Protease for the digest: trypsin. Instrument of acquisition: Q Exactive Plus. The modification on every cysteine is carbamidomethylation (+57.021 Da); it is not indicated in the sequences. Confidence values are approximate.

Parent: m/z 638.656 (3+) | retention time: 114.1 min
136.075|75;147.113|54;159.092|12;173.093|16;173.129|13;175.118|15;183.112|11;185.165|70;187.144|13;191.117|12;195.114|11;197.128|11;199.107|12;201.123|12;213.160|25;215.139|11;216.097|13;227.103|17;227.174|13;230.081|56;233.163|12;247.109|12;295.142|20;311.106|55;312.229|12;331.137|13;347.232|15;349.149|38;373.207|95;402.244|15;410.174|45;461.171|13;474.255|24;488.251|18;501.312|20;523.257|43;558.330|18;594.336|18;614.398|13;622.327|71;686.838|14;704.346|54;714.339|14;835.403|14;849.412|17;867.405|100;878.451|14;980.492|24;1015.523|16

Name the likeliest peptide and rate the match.
YM[Oxidation]VLVPSQLYTETPEK
Certainty: 0.99
Other contenders: n/a

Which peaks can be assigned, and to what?
147.113 y1, 373.207 y3, 474.255 y4, 704.346 y6, 867.405 y7, 980.492 y8, 311.106 b2, 410.174 b3, 523.257 b4, 622.327 b5, 247.109 b2-64, 558.330 b5-64, 185.165 int(VL-28), 197.128 int(VP), 199.107 int(TP), 213.160 int(VL), 216.097 int(SQ), 227.103 int(PE), 312.229 int(VLV), 136.075 imm. Y

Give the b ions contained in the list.
b2, b3, b4 and b5.

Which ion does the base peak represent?
At m/z 867.405 the ion is y7, which denotes the last 7 residues (YTETPEK), charge 1+.